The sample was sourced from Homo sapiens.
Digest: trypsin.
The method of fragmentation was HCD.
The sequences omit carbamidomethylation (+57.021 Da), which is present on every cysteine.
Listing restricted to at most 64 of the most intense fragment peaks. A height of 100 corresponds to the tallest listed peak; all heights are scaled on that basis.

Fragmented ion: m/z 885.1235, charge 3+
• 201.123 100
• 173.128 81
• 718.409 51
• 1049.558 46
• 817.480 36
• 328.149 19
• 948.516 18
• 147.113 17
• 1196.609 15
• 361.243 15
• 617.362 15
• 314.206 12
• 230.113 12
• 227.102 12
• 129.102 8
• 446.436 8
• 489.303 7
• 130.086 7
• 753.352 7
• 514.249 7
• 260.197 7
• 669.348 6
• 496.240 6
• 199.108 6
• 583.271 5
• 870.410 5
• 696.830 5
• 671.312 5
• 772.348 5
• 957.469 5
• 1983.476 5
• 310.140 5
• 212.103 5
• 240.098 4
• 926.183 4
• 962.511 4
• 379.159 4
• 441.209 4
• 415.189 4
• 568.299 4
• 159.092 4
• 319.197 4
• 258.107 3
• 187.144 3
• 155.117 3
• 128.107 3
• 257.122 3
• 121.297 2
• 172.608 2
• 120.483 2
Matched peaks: [(147.113, "y1"), (260.197, "y2"), (361.243, "y3"), (489.303, "y4"), (617.362, "y5"), (718.409, "y6"), (817.480, "y7"), (948.516, "y8"), (1049.558, "y9"), (201.123, "b2"), (314.206, "b3"), (129.102, "y1-H2O"), (130.086, "y1-NH3"), (173.128, "a2"), (199.108, "internal-PE-CO"), (212.103, "internal-TQ-H2O"), (227.102, "internal-PE"), (230.113, "internal-TQ"), (257.122, "internal-QQ"), (310.140, "internal-PET-H2O"), (328.149, "internal-PET"), (514.249, "internal-PETSV")]
First choice: TVIPETSVSSTVSSTQTMVTQQTIK (0.90)
Modified residues: none | Elemental formula: C111H193N29O43S | Calculated mass: 2652.3528 Da | Backbone bonds with an ion: 11 of 24 | Species: Homo sapiens | Measured neutral mass: 2652.349 Da